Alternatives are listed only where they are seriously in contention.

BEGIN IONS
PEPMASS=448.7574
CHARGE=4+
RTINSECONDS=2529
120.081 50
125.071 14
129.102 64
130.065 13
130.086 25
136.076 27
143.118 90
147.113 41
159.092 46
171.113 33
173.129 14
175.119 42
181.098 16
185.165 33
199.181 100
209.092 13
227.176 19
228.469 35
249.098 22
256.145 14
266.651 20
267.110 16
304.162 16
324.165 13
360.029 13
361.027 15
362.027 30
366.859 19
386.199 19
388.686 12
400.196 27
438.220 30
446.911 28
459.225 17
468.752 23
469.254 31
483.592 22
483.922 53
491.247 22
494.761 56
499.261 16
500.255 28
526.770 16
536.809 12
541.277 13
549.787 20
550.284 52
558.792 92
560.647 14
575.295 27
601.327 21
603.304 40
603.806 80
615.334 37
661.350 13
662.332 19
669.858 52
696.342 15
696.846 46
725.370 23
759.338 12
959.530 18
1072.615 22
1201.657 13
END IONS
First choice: LLVQHEINTLRAQEK
P(correct): 0.90
Modified residues: none
Formula: C78H134N24O24
Theoretical neutral mass: 1791.0003 Da
Precursor error: +0.1 ppm
Explained intensity: 25%
Observed mass: 1791.000 Da
Peak labels: 147.11 [y1], 959.53 [y8], 1072.62 [y9], 536.81 [y9++], 1201.66 [y10], 601.33 [y10++], 669.86 [y11++], 446.91 [y11+++], 227.18 [b2], 129.10 [y1-H2O], 130.09 [y1-NH3], 386.20 [y3-H2O], 661.35 [y11-NH3++], 725.37 [y12-NH3++], 199.18 [a2]

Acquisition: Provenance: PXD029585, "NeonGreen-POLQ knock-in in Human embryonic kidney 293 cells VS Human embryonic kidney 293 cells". Source species: Homo sapiens. Sample conditions: strain: HEK-293T; material: nuclear extract; extract: mNeonGreen-Trap immunoprecipitation. The enzyme used for digestion was trypsin. Precursors were fragmented using HCD; instrument: Orbitrap Exploris 480.